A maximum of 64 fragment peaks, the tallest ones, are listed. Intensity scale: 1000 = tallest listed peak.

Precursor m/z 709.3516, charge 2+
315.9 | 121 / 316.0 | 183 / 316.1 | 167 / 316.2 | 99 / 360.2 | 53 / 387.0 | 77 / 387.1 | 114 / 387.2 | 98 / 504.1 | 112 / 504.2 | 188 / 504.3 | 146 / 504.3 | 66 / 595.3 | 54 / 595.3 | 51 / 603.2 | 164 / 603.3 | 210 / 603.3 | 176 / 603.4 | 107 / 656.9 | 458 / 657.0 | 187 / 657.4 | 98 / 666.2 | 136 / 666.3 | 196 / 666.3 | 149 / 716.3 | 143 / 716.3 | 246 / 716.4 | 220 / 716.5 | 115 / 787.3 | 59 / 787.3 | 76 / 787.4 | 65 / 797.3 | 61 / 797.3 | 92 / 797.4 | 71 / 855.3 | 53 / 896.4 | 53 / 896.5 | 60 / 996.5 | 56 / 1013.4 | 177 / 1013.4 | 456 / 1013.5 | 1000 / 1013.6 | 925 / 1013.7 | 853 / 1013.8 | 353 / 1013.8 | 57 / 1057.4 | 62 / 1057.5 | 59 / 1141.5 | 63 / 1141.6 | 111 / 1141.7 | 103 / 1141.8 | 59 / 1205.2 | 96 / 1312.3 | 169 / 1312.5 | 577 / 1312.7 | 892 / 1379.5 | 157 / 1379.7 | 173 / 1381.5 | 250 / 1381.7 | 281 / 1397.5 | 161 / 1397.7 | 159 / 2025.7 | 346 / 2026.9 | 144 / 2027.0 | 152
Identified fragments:
504.2 → y4
603.3 → y5 +V
716.3 → y6 +I
1013.5 → y9 +PSI
1141.6 → y11 +GA
996.5 → y9-NH3
316.0 → b3-H2O
387.1 → b4-H2O
797.3 → b8-H2O
896.5 → b9-H2O
787.3 → a8
Peptide call: EM[Oxidation]GAPSIIVNNEK (0.90)
Calculated mass: 1416.6919 Da
Matched intensity: 19%
Cleavages seen: 5 of 12
Protein: DNA-directed RNA polymerase subunit beta' (rpoC, Q6MRX5)
Stretches of unproven order: E1-M2, G3-A4, P5-I7, N10-K13

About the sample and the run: Species in the dataset: Mycoplasmoides genitalium G37 and Mycoplasma mycoides subsp. capri str. GM12. Stationary-phase cells grown in SP4 with maltose, PBS-washed, osmotically lysed, membranes pelleted at 36,000 x g; Rapigest, reduction/alkylation, trypsin/Lys-C digest, C18 cleanup; nanoLC C18 on Orbitrap Velos Pro, top-18 CID DDA. Experimental condition: strain: JCVI-Syn3A; material: membrane-enriched cell fraction; genotype: synthetic minimal genome; medium: SP4 medium with 3 mg/mL maltose; time: stationary phase; extract: trypsin/Lys-C digest, C18 cleanup. Digestion of the proteins employed trypsin. Instrument = LTQ Orbitrap Velos Pro. MS2 resolution: low (0.5 m/z tolerance).